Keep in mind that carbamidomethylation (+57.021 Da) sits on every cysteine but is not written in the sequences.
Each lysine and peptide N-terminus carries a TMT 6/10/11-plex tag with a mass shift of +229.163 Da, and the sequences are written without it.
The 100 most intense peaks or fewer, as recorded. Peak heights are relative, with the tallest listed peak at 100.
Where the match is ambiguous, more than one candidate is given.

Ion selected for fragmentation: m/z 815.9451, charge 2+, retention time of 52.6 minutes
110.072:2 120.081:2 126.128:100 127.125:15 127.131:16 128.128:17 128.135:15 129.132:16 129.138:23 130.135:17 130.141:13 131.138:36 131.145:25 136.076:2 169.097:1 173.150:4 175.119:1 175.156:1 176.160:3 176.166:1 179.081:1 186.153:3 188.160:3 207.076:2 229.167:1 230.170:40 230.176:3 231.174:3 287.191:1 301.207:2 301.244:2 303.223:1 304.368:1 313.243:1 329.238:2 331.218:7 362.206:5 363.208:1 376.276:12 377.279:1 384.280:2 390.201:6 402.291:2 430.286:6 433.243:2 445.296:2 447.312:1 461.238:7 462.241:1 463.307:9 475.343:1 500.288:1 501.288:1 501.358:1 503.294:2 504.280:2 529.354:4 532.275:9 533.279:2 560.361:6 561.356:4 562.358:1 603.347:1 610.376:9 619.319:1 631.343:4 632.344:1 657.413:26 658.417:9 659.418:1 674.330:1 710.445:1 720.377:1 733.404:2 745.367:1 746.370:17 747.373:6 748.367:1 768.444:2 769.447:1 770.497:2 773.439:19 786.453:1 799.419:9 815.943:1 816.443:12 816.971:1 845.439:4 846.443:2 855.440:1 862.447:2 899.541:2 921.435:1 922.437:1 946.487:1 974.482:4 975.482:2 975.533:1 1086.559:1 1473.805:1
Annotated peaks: 126.128 reporter ion, 127.125 reporter ion, 127.131 reporter ion, 128.128 reporter ion, 128.135 reporter ion, 129.132 reporter ion, 129.138 reporter ion, 130.135 reporter ion, 130.141 reporter ion, 131.138 reporter ion, 131.145 reporter ion, 230.170 cleaved tag, 231.174 cleaved tag iso1, 362.206 a1, 363.208 a1 iso1, 376.276 y1, 377.279 y1 iso1, 390.201 b1, 433.243 a2, 445.296 y2-H2O, 461.238 b2, 462.241 b2 iso1, 463.307 y2, 504.280 a3, 532.275 b3, 533.279 b3 iso1, 560.361 y3, 603.347 a4, 631.343 b4, 632.344 b4 iso1, 657.413 y4, 658.417 y4 iso1, 659.418 y4 iso2, 746.370 b5, 747.373 b5 iso1, 768.444 y5-H2O, 769.447 y5-H2O iso1, 786.453 y5, 815.943 precursor(2+), 845.439 b6, 846.443 b6 iso1, 946.487 a7, 974.482 b7, 975.482 b7 iso1
Ranked matches:
1. CAAVDVEPPSK - 99%
Modifications: only the fixed ones; Chemical formula: C65[13C]8H121N15[15N]2O22S; Intensity explained: 77%; Bond coverage: 10 of 10; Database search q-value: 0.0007; Protein's organism: Homo sapiens

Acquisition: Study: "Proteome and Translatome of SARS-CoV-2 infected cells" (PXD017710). Sample source (organism): Homo sapiens. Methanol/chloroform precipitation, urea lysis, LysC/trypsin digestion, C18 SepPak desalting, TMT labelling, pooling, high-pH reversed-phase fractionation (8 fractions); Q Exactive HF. Conditions of this sample: run type: fraction series; material: cells; fraction: 3. The protease used was trypsin. Fragmentation: HCD; instrument: Q Exactive HF.